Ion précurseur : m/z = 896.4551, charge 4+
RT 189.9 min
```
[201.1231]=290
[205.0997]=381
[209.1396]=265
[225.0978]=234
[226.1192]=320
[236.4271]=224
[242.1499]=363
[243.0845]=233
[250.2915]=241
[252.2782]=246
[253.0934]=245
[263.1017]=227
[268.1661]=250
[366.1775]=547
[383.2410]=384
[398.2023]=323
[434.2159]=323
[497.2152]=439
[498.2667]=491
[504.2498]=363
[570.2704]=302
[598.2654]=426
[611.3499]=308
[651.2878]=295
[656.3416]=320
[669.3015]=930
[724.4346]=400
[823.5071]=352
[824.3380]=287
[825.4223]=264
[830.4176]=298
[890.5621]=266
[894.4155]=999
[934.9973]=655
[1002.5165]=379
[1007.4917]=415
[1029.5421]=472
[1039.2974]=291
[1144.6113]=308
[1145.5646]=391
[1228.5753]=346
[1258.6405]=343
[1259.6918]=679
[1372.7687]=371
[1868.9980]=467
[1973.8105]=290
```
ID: TMDLHAPQIQGFFDIPFDHLYSSVVLIDHVK, good, 90%
Molecular formula: C167H248N40O46S | Precursor mass error: -2.9 ppm | Explained intensity: 63% | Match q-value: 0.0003 | Taxon: Chlorobaculum tepidum | Observed mass: 3581.791 Da | Order taken from the database: T1-H5, P7-Q8, Q10-I15, P16-H19, Y21-V24, H29-K31
Fragment annotation: 383.2410 -> y3, 498.2667 -> y4, 611.3499 -> y5, 724.4346 -> y6, 242.1499 -> y6+++, 823.5071 -> y7, 1259.6918 -> y11, 1372.7687 -> y12, 1868.9980 -> y16, 934.9973 -> y16++, 598.2654 -> b5, 669.3015 -> b6, 894.4155 -> b8, 1007.4917 -> b9, 504.2498 -> b9++, 651.2878 -> b6-H2O, 205.0997 -> a2, 570.2704 -> a5, 225.0978 -> int DH-CO, 226.1192 -> int PQ, 253.0934 -> int DH, 263.1017 -> int FD, 366.1775 -> int DLH, 434.2159 -> int HAPQ, 497.2152 -> int MDLH

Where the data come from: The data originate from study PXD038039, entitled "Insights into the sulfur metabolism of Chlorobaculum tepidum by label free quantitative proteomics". The sample under study is from Chlorobaculum tepidum TLS. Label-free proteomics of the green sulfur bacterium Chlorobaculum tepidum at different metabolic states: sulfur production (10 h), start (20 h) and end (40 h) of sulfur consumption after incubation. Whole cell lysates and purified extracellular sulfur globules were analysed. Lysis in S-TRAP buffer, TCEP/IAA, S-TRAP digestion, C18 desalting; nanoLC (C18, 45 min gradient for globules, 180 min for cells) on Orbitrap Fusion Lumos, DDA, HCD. Conditions of this sample: material: whole cell lysate; time: 20 hours post incubation. Proteins were digested with trypsin. Fragmented using HCD.